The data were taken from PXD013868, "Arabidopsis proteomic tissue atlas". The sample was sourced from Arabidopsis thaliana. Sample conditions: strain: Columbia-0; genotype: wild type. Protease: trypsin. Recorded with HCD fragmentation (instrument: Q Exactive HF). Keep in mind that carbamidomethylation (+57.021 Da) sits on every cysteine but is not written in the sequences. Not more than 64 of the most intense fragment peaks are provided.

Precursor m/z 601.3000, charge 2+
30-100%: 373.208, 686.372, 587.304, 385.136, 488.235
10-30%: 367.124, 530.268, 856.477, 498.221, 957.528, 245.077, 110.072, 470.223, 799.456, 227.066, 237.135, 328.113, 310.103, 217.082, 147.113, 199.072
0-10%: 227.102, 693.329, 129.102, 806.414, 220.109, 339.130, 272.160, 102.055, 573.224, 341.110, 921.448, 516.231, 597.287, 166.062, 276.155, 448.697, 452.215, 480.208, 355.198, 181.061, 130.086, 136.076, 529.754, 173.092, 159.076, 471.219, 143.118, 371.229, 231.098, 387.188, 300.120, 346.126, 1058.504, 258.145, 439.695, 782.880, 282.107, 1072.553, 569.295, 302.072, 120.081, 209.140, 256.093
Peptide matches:
* EDTGLVVDPEK | 99%
Molecular formula: C51H84N12O21 | Mass error: -1.6 ppm | Matched intensity: 71% | Bond coverage: 10 of 10 | Neutral mass: 1200.585 Da
Matched peaks:
m/z 102.055: a1
m/z 129.102: y1-H2O
m/z 130.086: y1-NH3
m/z 147.113: y1
m/z 159.076: int. TG
m/z 217.082: a2
m/z 227.066: b2-H2O
m/z 227.102: int. PE
m/z 245.077: b2
m/z 258.145: y2-H2O
m/z 272.160: int. TGL
m/z 276.155: y2
m/z 328.113: b3-H2O
m/z 346.126: b3
m/z 355.198: y3-H2O
m/z 371.229: int. TGLV
m/z 373.208: y3
m/z 385.136: b4-H2O
m/z 387.188: int. DTGL
m/z 470.223: y4-H2O
m/z 488.235: y4
m/z 498.221: b5-H2O
m/z 516.231: b5
m/z 569.295: y5-H2O
m/z 587.304: y5
m/z 597.287: b6-H2O
m/z 686.372: y6
m/z 799.456: y7
m/z 856.477: y8
m/z 957.528: y9
m/z 1072.553: y10